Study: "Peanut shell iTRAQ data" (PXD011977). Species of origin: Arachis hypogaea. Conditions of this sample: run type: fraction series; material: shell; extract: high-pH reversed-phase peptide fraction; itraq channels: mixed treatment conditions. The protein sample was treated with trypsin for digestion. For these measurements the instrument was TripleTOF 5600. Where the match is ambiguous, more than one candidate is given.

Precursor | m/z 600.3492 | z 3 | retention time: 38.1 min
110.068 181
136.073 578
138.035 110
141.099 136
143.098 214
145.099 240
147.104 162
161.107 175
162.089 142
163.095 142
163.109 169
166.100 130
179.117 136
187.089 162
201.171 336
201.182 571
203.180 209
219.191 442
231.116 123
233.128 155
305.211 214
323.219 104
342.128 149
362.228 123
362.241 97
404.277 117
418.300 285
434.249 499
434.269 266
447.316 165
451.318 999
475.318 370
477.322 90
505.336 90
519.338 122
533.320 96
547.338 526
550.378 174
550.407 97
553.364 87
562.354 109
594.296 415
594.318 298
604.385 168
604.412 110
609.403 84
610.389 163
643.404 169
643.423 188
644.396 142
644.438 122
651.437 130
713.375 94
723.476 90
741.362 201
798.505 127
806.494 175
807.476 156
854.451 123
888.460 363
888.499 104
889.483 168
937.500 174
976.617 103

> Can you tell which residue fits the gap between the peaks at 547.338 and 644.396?
The step is 97.058; proline (P) has residue mass 97.053 and matches it.

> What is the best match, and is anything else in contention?
[iTRAQ8plex]-ELPEDLFTVK[iTRAQ8plex]
Estimated confidence: confident
Other candidates: -

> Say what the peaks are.
451.318 (y1) | 550.378 (y2) | 651.437 (y3) | 798.505 (y4) | 434.249 (b1) | 547.338 (b2) | 644.396 (b3) | 888.460 (b5) | 519.338 (a2) | 342.128 (PED internal) | 305.211 (cleaved tag)

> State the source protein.
Arf-GAP domain-containing protein (Ahy_A05g023106, A0A445D2X9), residues 509 to 518.